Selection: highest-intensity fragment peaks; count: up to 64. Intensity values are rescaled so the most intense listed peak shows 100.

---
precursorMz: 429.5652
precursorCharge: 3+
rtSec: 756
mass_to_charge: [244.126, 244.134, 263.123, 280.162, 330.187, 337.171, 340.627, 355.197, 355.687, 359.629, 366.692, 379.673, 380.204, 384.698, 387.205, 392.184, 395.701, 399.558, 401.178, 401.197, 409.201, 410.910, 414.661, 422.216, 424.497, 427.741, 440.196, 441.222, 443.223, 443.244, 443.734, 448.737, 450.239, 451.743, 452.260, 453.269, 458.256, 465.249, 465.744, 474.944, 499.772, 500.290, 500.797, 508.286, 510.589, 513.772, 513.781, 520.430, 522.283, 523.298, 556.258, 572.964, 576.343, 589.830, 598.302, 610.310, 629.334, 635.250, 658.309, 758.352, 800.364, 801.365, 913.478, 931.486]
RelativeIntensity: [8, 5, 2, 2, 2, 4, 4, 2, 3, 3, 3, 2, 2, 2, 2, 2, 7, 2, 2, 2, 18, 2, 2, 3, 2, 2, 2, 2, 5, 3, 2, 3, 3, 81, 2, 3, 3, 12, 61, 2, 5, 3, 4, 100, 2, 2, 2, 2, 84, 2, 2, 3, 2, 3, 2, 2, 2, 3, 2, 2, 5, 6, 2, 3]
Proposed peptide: RSASRDSGLLPQ
Probability correct: 0.90
Modifications: none | Formula: C52H91N19O19 | Mass error: -0.1 ppm | Cleavages seen: 5 of 11 | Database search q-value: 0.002 | Protein's organism: Mus musculus | Observed mass: 1285.674 Da
Labelled peaks:
y2+ 244.126
y8++ 443.244
b6++ 337.171
b8++ 409.201
b9++ 465.744
b10++ 522.283
y4-NH3+ 453.269
b8-NH3+ 800.364
b10-NH3++ 513.772

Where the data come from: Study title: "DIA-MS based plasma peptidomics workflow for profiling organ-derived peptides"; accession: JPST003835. Taxon: Mus musculus. Digestion enzyme: none used. Spectrometer: timsTOF HT.